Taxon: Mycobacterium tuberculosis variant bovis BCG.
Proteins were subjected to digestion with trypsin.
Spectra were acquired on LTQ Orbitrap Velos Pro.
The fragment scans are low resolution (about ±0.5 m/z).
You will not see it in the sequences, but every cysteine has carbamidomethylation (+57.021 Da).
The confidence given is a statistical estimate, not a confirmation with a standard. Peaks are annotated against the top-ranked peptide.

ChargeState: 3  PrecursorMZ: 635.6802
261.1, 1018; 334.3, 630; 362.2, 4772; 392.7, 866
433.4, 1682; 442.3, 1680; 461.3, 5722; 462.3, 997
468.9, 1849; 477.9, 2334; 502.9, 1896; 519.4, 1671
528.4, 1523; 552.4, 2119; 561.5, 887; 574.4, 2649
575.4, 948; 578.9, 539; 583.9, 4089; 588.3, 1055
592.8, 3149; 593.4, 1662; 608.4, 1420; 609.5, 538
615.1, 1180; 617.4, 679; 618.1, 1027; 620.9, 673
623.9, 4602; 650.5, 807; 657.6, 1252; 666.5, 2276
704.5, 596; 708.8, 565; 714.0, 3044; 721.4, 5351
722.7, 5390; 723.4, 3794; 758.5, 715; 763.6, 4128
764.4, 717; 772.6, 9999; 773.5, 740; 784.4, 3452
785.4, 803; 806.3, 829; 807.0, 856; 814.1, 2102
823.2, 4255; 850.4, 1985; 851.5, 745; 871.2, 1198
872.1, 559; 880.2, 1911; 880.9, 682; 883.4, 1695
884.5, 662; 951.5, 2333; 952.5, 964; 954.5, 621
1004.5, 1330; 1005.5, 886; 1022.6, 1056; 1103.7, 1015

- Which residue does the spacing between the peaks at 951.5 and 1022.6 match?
  Measured gap 71.1 versus residue mass 71.0: a match to alanine (A).

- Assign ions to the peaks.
  * 261.1 = y2
* 362.2 = y3
* 461.3 = y4
* 574.4 = y5
* 721.4 = y6
* 850.4 = y7
* 951.5 = y8
* 1022.6 = y9
* 561.5 = y10^2
* 588.3 = b5
* 784.4 = b7
* 392.7 = b7^2
* 883.4 = b8
* 442.3 = b8^2
* 954.5 = b9
* 477.9 = b9^2
* 528.4 = b10^2
* 592.8 = b11^2
* 666.5 = b12^2
* 722.7 = b13^2
* 772.6 = b14^2
* 823.2 = b15^2
* 880.2 = b16^2
* 704.5 = y6-NH3
* 1004.5 = y9-H2O
* 502.9 = y9-H2O^2
* 552.4 = y10-H2O^2
* 650.5 = y12-H2O^2
* 433.4 = b8-H2O^2
* 468.9 = b9-H2O^2
* 519.4 = b10-H2O^2
* 583.9 = b11-H2O^2
* 657.6 = b12-H2O^2
* 714.0 = b13-H2O^2
* 763.6 = b14-H2O^2
* 814.1 = b15-H2O^2
* 462.3 = y4 M+1
* 575.4 = y5 M+1
* 785.4 = b7 M+1
* 851.5 = y7 M+1
* 884.5 = b8 M+1
* 952.5 = y8 M+1
* 1005.5 = y9-H2O M+1

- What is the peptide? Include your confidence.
  M(ox)KPNTPVVATEFLVTNK
Confidence in the match: high, 99%

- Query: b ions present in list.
  b5, b7, b8, b9, b10, b11, b12, b13, b14, b15 and b16.

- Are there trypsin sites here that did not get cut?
  Missed cleavages: none.

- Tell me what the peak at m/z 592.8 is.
  The ion b11^2 accounts for m/z 592.8: the first 11 residues (MKPNTPVVATE), charge 2+.

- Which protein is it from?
  Putative diacylated glycolipid transporter LprF (lprF, P9WK47), residues 114 to 130.